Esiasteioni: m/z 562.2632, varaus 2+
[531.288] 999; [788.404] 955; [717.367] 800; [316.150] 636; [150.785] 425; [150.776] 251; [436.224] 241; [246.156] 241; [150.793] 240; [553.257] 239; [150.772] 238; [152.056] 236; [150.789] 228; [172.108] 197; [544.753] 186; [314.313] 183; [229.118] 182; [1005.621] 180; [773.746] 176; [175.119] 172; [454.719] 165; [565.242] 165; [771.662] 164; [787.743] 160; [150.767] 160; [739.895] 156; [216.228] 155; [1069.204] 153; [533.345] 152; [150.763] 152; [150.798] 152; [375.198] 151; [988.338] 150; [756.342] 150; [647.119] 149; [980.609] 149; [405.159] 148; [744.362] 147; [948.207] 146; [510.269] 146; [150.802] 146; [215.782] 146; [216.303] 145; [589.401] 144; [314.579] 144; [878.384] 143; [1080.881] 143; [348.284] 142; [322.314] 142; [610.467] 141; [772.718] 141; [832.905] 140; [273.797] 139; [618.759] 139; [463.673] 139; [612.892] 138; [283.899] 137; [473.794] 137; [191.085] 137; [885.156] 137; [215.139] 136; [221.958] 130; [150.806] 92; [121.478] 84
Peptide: STM(ox)AWGVEAR (99%)
Formula: C47H74N14O16S | Calculated mass: 1122.5128 Da | Error: -0.8 ppm | Backbone bonds with an ion: 6 of 9 | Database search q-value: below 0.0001 | Protein's organism: Chlamydomonas reinhardtii | Precursor neutral mass: 1122.512 Da | Residues whose order the peaks leave open: S1-M3, G6-V7
Interpreted peaks:
[531.288] 999 <y5>; [788.404] 955 <y7>; [717.367] 800 <y6>; [316.150] 636 <?>; [150.785] 425 <?>; [150.776] 251 <?>; [436.224] 241 <?>; [246.156] 241 <y2>; [150.793] 240 <?>; [553.257] 239 <p-H2O++>; [150.772] 238 <?>; [152.056] 236 <?>; [150.789] 228 <?>; [172.108] 197 <?>; [544.753] 186 <?>; [314.313] 183 <?>; [229.118] 182 <?>; [1005.621] 180 <?>; [773.746] 176 <?>; [175.119] 172 <y1>; [454.719] 165 <?>; [565.242] 165 <?>; [771.662] 164 <?>; [787.743] 160 <?>; [150.767] 160 <?>; [739.895] 156 <?>; [216.228] 155 <?>; [1069.204] 153 <?>; [533.345] 152 <?>; [150.763] 152 <?>; [150.798] 152 <?>; [375.198] 151 <y3>; [988.338] 150 <?>; [756.342] 150 <?>; [647.119] 149 <?>; [980.609] 149 <?>; [405.159] 148 <int(M(ox)AW)>; [744.362] 147 <?>; [948.207] 146 <?>; [510.269] 146 <?>; [150.802] 146 <?>; [215.782] 146 <?>; [216.303] 145 <?>; [589.401] 144 <?>; [314.579] 144 <?>; [878.384] 143 <?>; [1080.881] 143 <?>; [348.284] 142 <?>; [322.314] 142 <?>; [610.467] 141 <?>; [772.718] 141 <?>; [832.905] 140 <?>; [273.797] 139 <?>; [618.759] 139 <?>; [463.673] 139 <?>; [612.892] 138 <?>; [283.899] 137 <?>; [473.794] 137 <?>; [191.085] 137 <?>; [885.156] 137 <?>; [215.139] 136 <?>; [221.958] 130 <?>; [150.806] 92 <?>; [121.478] 84 <?>

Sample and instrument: Material from Chlamydomonas reinhardtii was analysed. The sample: material: soluble secretome of mating gametes; extract: SDS-PAGE gel slice, tryptic digest. Protease for the digest: trypsin. Data acquired on Orbitrap Fusion.